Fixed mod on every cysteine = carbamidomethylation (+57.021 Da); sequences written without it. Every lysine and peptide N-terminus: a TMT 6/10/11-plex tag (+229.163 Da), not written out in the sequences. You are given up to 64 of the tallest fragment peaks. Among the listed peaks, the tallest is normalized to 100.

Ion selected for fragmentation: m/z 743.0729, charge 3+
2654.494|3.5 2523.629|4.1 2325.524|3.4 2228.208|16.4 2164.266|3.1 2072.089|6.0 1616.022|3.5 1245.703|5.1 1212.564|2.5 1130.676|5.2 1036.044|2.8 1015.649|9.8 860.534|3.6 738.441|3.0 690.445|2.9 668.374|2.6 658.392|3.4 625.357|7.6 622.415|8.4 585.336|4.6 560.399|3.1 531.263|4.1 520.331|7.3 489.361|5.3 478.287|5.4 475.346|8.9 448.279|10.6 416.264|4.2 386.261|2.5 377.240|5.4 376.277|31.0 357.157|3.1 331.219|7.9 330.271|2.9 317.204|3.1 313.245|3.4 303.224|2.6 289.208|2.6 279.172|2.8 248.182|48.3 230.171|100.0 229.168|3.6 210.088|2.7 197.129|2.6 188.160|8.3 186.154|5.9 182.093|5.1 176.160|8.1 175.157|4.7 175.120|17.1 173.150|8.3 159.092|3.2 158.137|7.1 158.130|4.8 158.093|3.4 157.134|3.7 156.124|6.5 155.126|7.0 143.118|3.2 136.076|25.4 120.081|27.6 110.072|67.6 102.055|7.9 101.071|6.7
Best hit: TFFLEDDDKLEQIR
Probability: 0.99
Theoretical neutral mass: 2226.1938 Da | Error: +1.4 ppm | Matched intensity: 36% | Bonds covered: 10 of 13 | Source protein: Tryptophan--tRNA ligase, cytoplasmic (WARS1, P23381) | Taxon: Homo sapiens | Precursor neutral mass: 2226.197 Da | Specificity: one end was not made by the enzyme | Order taken from the database: E5-D6, L10-E11, Q12-I13
Matched peaks: 101.07 imm(Q) | 102.06 imm(E) | 120.08 imm(F) | 158.09 y1-NH3 | 175.12 y1 | 230.17 tag ion | 303.22 a1 | 331.22 b1 | 416.26 y3 | 478.29 b2 | 625.36 b3 | 658.39 y5 | 738.44 b4 | 1015.65 y6 | 1130.68 y7 | 1212.56 b8 | 1245.70 y8

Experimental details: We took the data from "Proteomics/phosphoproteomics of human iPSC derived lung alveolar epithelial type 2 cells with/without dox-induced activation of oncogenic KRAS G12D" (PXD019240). The biological material was derived from Homo sapiens. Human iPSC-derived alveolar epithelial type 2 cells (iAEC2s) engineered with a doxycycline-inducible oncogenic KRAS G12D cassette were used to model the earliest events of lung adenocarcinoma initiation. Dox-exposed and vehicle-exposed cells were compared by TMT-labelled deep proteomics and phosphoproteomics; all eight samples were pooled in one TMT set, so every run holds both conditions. Sample conditions: strain: iPSC line with NKX2-1 GFP and SFTPC tdTomato reporters; material: iPSC-derived alveolar epithelial type 2 cells; genotype: doxycycline-inducible KRAS G12D in AAVS1; extract: whole proteome; tmt mix: doxycycline vs vehicle. The peptides come from proteins digested with trypsin. Instrument for these spectra: Q Exactive HF-X. These are deconvoluted peaks, so an ion of higher charge, the precursor included, can appear at its 1+ m/z.